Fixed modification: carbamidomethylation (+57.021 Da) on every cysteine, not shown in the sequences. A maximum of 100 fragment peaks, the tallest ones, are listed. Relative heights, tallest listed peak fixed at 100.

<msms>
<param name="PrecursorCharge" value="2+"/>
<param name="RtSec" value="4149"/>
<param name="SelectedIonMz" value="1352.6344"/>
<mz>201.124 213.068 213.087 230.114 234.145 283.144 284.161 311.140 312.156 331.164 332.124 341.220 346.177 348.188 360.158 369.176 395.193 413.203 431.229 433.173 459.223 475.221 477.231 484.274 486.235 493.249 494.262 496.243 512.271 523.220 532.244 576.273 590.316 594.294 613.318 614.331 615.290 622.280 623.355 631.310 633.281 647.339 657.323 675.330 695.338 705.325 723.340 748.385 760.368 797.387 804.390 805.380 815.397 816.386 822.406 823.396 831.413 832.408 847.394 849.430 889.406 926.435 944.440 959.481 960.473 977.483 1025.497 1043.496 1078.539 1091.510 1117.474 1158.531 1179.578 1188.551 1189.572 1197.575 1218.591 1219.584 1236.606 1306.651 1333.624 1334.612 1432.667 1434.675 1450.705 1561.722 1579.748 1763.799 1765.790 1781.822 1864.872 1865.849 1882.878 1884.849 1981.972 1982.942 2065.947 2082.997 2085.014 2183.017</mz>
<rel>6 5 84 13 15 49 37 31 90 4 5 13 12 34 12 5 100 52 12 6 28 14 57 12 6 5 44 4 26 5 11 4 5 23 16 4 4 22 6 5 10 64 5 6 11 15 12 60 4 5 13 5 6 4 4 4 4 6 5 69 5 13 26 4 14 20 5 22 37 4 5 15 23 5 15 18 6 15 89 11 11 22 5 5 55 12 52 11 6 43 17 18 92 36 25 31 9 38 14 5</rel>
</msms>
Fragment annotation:
234.145: y2
348.188: y3
477.231: y4
590.316: y5
647.339: y6
748.385: y7
849.430: y8
977.483: y9
1078.539: y10
1179.578: y11
1236.606: y12
1450.705: y14
1579.748: y15
1781.822: y16
1882.878: y17
2082.997: y19
1197.575: y22^2+
311.140: b2
523.220: b4
723.340: b6
822.406: b7
331.164: y3-NH3
459.223: y4-H2O
831.413: y8-H2O
832.408: y8-NH3
959.481: y9-H2O
960.473: y9-NH3
1218.591: y12-H2O
1219.584: y12-NH3
1333.624: y13-H2O
1334.612: y13-NH3
1561.722: y15-H2O
1763.799: y16-H2O
1864.872: y17-H2O
1865.849: y17-NH3
2065.947: y19-NH3
705.325: b6-H2O
804.390: b7-H2O
283.144: a2
695.338: a6
201.124: internal VT
213.087: internal PD
230.114: internal TQ
312.156: internal PDV
332.124: internal W(ox)E
360.158: internal FPD
413.203: internal PDVT
433.173: internal TW(ox)E
512.271: internal PDVTV
532.244: internal VTW(ox)E
613.318: internal PDVTVT
Possible peptides:
1. YFPDVTVTW(ox)EVDGTTQTTGIENSK, 0.75

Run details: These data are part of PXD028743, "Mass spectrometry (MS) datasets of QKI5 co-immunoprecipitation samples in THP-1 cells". Derived from Homo sapiens. Recorded for this sample: strain: THP-1; material: nuclear lysate; treatment: anti-QKI5 immunoprecipitation. The proteins were cleaved with trypsin. Fragmentation was carried out by HCD, with Q Exactive as the instrument.